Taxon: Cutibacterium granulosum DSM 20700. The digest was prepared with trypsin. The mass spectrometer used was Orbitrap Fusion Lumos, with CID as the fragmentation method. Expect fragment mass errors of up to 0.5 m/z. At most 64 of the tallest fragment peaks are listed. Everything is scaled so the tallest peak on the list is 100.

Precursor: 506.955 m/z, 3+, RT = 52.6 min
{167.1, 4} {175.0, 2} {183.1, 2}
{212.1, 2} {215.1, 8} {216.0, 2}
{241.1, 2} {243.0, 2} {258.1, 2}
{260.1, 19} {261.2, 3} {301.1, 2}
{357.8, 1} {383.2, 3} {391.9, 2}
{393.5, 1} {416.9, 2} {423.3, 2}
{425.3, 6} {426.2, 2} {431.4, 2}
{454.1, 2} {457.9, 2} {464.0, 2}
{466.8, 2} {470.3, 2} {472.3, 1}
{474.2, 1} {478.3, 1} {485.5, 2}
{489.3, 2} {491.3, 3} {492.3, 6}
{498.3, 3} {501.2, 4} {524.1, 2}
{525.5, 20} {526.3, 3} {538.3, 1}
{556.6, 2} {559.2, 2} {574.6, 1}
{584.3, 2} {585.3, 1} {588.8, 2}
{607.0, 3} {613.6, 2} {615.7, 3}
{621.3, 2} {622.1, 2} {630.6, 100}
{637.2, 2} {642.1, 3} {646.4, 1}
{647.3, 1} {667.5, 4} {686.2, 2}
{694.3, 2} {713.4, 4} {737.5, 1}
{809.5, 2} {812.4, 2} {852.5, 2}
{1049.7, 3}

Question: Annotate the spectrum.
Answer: 630.6 y11++, 525.5 y9++, 260.1 b2, 425.3 y3, 501.2 precursor-H2O+++, 667.5 y5, 1049.7 y9, 491.3 b9++, 426.2 y3 M+1

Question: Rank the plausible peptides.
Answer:
  MKPIPGLDELLHR [99%]

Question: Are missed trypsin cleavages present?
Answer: No.